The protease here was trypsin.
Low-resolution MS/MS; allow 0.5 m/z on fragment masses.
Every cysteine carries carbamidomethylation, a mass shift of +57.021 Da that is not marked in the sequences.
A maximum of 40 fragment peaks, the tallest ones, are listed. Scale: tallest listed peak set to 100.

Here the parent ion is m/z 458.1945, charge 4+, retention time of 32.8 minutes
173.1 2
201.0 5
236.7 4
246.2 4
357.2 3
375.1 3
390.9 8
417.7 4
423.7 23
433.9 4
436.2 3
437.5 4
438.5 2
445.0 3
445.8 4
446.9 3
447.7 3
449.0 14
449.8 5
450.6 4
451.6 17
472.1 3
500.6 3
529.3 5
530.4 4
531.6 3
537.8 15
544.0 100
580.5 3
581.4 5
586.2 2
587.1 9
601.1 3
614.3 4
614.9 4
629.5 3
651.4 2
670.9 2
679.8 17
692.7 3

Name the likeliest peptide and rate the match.
AEMDDMKDHGGGGGPEAR - confident, 99%

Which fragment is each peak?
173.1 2 a2
201.0 5 b2
236.7 4 ?
246.2 4 y2
357.2 3 ?
375.1 3 y3
390.9 8 ?
417.7 4 ?
423.7 23 y13+++
433.9 4 ?
436.2 3 ?
437.5 4 ?
438.5 2 ?
445.0 3 ?
445.8 4 ?
446.9 3 ?
447.7 3 ?
449.0 14 ?
449.8 5 ?
450.6 4 ?
451.6 17 ?
472.1 3 y4
500.6 3 ?
529.3 5 y5
530.4 4 ?
531.6 3 ?
537.8 15 ?
544.0 100 y16+++ or b5-H2O
580.5 3 ?
581.4 5 ?
586.2 2 y6
587.1 9 y17+++
601.1 3 ?
614.3 4 ?
614.9 4 ?
629.5 3 ?
651.4 2 b13++
670.9 2 ?
679.8 17 b14++
692.7 3 ?

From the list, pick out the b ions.
b2, b13 and b14.

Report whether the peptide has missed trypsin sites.
n = 1; after K7.

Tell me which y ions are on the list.
y2, y3, y4, y5, y6, y13 and y17.